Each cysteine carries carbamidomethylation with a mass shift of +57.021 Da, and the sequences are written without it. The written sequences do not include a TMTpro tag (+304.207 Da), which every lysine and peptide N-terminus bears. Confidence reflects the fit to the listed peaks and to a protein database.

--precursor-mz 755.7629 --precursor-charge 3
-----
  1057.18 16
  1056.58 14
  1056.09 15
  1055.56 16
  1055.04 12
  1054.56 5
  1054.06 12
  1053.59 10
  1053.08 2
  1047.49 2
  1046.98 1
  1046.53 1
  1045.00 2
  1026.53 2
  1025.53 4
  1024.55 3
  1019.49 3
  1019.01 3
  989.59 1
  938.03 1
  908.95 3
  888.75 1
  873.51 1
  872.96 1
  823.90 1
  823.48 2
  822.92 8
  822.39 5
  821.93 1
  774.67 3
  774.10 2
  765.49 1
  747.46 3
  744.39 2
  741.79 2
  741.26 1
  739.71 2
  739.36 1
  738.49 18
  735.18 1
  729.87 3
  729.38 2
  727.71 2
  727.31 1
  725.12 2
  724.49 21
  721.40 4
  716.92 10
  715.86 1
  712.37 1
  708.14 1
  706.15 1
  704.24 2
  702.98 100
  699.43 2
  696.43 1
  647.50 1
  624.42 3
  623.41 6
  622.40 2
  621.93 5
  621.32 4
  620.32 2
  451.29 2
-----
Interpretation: SVETSTDKADTAK (99%)
PTMs: only the fixed ones | Molecular formula: C78[13C]21H168N18[15N]6O34 | Precursor mass error: -0.6 ppm | Matched intensity: 10%
Peak identities:
621.32: y6++
623.41: y3
624.42: y3 isotope
738.49: y4
739.36: y4 isotope
1024.55: b7

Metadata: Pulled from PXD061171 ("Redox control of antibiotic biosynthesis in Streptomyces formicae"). The biological material was derived from Streptomyces formicae. Sample details: material: whole-cell biomass; medium: SFM agar; time: 5 days growth. Cleaved with trypsin. Fragmentation: CID; instrument: Orbitrap Eclipse. The fragment scans are low resolution (about ±0.5 m/z).